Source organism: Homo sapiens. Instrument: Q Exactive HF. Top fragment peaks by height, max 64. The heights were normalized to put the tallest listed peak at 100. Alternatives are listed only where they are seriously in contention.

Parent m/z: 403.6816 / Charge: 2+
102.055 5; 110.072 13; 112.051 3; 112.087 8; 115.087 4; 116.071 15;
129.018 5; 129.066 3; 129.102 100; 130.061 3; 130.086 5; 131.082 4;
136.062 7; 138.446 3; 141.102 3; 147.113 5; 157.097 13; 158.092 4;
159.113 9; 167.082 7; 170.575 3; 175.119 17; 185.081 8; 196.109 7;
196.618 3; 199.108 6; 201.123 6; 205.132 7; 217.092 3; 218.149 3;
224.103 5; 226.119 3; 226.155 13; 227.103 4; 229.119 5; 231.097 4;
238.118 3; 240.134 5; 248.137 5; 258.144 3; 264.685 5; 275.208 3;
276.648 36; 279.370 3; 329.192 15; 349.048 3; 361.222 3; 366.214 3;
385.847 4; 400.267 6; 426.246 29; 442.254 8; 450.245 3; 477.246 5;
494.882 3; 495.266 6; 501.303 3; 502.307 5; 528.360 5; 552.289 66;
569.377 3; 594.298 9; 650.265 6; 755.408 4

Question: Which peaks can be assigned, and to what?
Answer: 112.087 [imm(R-NH3)], 129.102 [a2], 157.097 [b2], 158.092 [y1-NH3], 175.119 [y1], 196.109 [b3-H2O], 248.137 [y5-H3PO4++], 276.648 [y6-H3PO4++], 329.192 [y3], 426.246 [y4], 477.246 [b6-H3PO4], 495.266 [y5-H3PO4], 552.289 [y6-H3PO4], 650.265 [y6]

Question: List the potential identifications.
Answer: GVGS[Phospho]PPGR
ID confidence: 0.99

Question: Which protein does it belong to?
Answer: Histone-lysine N-methyltransferase NSD2 (NSD2, O96028), residues 434 to 441.

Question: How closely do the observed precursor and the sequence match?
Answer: Against the calculated m/z of 403.6815, the error is +0.3 ppm.

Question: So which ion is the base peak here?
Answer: The peak at m/z 129.102 is a2: the first 2 residues (GV), charge 1+, minus CO.